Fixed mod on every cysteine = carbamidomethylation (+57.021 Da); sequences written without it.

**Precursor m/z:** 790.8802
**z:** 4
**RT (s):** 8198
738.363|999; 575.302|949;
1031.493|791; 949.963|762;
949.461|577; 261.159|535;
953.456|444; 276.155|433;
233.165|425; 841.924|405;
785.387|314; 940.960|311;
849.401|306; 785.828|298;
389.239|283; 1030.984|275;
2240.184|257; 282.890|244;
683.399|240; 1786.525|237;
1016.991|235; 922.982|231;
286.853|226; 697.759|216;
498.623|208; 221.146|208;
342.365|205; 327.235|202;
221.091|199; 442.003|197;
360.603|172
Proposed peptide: IFVGGLKDDIEEDHLSEYFSQYGEIEK
ID confidence: 0.90
Also possible: none in contention
Mods: none | Elemental formula: C143H210N32O49 | Error: -0.2 ppm | Cleavages seen: 8 of 26 | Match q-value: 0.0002 | From protein: Heteroous nuclear ribonucleoprotein A0 (HNRNPA0, A0A671YDI5) | Order taken from the database: I1-F2, V3-E17, S20-Q21, G23-E24, E26-K27
Identified fragments: 221.091 is int. YG | 233.165 is a2 | 261.159 is b2 | 276.155 is y2 | 389.239 is y3 | 575.302 is y5 | 738.363 is y6 | 849.401 is y7-NH3 | 949.461 is b17++ | 949.963 is b17++ isotope | 953.456 is y8 | 1030.984 is b18++

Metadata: The sample originates from Sparus aurata. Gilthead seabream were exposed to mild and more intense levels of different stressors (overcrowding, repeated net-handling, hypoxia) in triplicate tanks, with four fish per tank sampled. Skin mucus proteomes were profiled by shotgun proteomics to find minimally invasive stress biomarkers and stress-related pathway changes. Conditions of this sample: material: skin mucus; treatment: hypoxia. The proteins were cleaved with trypsin. Analysis was carried out on Q Exactive.